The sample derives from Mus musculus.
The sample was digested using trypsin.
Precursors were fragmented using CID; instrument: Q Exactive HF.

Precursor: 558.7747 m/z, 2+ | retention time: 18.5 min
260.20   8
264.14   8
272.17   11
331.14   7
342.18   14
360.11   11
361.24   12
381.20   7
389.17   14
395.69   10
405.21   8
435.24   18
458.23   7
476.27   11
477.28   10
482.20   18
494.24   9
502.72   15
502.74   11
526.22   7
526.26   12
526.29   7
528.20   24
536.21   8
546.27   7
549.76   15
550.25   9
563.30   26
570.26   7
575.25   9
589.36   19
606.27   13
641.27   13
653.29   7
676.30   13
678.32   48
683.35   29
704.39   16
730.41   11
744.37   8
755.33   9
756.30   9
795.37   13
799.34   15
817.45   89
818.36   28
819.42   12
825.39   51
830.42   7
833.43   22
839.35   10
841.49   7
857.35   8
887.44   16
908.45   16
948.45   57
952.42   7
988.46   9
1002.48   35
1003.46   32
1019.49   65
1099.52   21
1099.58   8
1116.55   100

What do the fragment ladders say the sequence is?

The precursor is at m/z 558.7747, its charge is 2+, and its neutral mass is 1115.535 Da.

y ladder (C-terminus first), start = water + proton (19.018):
y2 260.20: +241.18 = maybe K + L/I; order not shown
y3 361.24: +101.04 = T
y4 476.27: +115.03 = D
y5 589.36: +113.09 = L/I
y6 704.39: +115.03 = D
y7 833.43: +129.04 = E
y8 948.45: +115.02 = D
y9 1019.49: +71.04 = A
What remains between the final y ion and the whole peptide (MH+)? 97.05 = P

b ladder, read from the N-terminal end, beginning with a proton (1.007):
b 528.20: +527.19 = an unread stretch
b 641.27: +113.07 = L/I
b 756.30: +115.03 = D
b 857.35: +101.05 = T
Mass difference, last b ion to MH+ minus H2O: 241.18 = maybe K + L/I; order not shown

Result: PADEDLDT[241.18 Da], incomplete where a mass is shown. L stands for leucine or isoleucine, which have the same mass.

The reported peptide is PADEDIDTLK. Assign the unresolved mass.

241.18 = LK (calculated 241.179)
Whole peptide: calculated 1115.535 Da, measured 1115.535.

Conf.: firm
Assignments: {"1019.49": "y9", "948.45": "y8", "1002.48": "y9-NH3", "528.20": "b5", "833.43": "y7", "589.36": "y5", "704.39": "y6", "641.27": "b6", "361.24": "y3", "476.27": "y4", "839.35": "b8-H2O", "550.25": "precursor-NH3²⁺", "756.30": "b7", "260.20": "y2", "857.35": "b8", "952.42": "b9-H2O"}